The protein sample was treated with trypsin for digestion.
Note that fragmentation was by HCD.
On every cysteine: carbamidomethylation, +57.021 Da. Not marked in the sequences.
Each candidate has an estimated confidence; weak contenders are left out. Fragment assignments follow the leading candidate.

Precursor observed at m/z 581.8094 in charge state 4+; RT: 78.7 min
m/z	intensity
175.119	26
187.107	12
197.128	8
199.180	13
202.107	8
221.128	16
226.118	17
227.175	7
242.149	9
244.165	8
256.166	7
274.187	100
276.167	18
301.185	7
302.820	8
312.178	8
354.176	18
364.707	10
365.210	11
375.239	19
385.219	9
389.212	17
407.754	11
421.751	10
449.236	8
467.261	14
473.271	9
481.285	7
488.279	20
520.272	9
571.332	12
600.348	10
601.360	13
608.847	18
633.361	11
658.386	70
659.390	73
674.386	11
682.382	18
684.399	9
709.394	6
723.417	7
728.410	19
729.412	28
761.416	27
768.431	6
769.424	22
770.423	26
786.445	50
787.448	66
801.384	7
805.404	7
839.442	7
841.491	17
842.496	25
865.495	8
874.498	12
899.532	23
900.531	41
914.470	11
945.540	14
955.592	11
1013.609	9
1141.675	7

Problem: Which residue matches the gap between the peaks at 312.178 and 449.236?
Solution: That is a gap of 137.058, so it matches histidine (H) (residue mass 137.059).

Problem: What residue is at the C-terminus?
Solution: Arginine, i.e. R.

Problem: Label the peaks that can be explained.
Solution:
m/z 175.119: y1
m/z 312.178: y2
m/z 449.236: y3
m/z 520.272: y4
m/z 633.361: y5
m/z 761.416: y6
m/z 874.498: y7
m/z 945.540: y8
m/z 473.271: y8 2+
m/z 608.847: y11 2+
m/z 682.382: y12 2+
m/z 187.107: b2
m/z 571.332: y10-H2O 2+
m/z 709.394: y13-NH3 2+

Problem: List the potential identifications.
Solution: SVLIM(+15.99)DGASAFGTIAIQLAHHR
How sure: confident, 99%
Likely co-fragmented peptide: FKVPQQILQGLVDVR [z=3] - y2 274.187, b3 375.239, y3 389.212, y4 488.279, b5 600.348, y6 658.386, b6 728.410, y7 786.445, b7 841.491, y8 899.532